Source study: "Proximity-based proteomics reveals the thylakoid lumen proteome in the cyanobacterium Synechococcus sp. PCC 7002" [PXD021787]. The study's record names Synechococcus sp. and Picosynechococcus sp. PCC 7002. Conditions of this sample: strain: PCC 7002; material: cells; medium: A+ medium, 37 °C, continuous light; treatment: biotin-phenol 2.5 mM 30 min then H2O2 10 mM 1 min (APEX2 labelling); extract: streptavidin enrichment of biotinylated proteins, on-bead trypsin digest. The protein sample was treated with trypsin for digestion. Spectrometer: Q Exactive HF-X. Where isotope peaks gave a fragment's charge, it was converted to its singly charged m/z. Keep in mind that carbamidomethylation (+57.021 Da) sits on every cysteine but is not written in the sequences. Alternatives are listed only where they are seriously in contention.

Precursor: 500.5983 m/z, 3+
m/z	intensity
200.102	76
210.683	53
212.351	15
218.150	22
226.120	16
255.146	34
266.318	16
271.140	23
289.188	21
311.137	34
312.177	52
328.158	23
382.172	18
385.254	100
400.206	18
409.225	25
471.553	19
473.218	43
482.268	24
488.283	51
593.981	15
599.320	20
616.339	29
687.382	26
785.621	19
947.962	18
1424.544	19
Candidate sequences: {"AQKDLEQAQAQAAK": "90%"}
Modifications: none
Calculated mass: 1498.7740 Da
Precursor error: -0.6 ppm
Share of listed intensity explained: 32%
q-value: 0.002
Precursor neutral mass: 1498.773 Da
Stretches of unproven order: A1-Q2, K3-Q7, A10-Q11, A13-K14
Interpreted peaks:
200.102	76	b(2)
210.683	53	unknown
212.351	15	unknown
218.150	22	y(2)
226.120	16	unknown
255.146	34	unknown
266.318	16	unknown
271.140	23	internal-AQA
289.188	21	y(3)
311.137	34	unknown
312.177	52	unknown
328.158	23	unknown
382.172	18	unknown
385.254	100	unknown
400.206	18	unknown
409.225	25	unknown
471.553	19	unknown
473.218	43	unknown
482.268	24	unknown
488.283	51	y(5)
593.981	15	unknown
599.320	20	y(6)-NH3
616.339	29	y(6)
687.382	26	y(7)
785.621	19	unknown
947.962	18	unknown
1424.544	19	unknown